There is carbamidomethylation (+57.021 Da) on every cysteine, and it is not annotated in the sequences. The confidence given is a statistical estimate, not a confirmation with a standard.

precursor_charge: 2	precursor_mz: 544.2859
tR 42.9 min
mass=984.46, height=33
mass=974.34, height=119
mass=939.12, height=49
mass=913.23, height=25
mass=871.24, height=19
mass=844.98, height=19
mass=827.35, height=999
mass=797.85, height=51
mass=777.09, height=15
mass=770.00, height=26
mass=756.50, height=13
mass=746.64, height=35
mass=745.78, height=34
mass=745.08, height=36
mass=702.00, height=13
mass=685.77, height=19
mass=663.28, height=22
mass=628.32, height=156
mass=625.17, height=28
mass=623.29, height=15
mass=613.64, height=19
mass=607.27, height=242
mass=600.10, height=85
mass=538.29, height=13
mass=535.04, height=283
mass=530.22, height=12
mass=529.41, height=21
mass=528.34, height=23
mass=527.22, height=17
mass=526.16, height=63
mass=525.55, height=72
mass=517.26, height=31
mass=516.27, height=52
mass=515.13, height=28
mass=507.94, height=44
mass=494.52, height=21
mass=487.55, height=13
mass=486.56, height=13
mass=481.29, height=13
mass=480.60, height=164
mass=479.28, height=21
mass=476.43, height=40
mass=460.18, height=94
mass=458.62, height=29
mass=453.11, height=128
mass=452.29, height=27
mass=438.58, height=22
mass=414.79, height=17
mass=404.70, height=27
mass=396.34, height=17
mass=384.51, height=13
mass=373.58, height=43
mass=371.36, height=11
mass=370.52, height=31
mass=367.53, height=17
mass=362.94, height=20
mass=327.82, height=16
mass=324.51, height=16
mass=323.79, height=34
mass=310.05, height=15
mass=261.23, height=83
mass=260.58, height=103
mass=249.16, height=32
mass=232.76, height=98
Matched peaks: 827.35 is y7; 535.04 is parent-H2O++; 607.27 is y5; 628.32 is b5; 453.11 is a4; 974.34 is y8; 460.18 is y4; 261.23 is b2
Assignment: LFGYFGLDR
Probability correct: 0.99
Other contenders: nothing close
Theoretical neutral mass: 1086.5498 Da
Error: +6.8 ppm
Explained intensity: 54%
Backbone bonds with an ion: 4 of 8
Protein: Large ribosomal subunit assembly factor BipA (bipA, A0A2T5IRC9)
Neutral mass: 1086.557 Da
Residues whose order the peaks leave open: G3-Y4, G6-R9

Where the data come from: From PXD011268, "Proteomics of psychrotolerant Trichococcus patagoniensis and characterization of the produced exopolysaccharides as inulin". Sample species: Trichococcus patagoniensis. Proteins were proteolysed with trypsin. Peptides were fragmented with CID and the spectra were recorded on LTQ Orbitrap. Fragment m/z values are accurate only to about 0.5.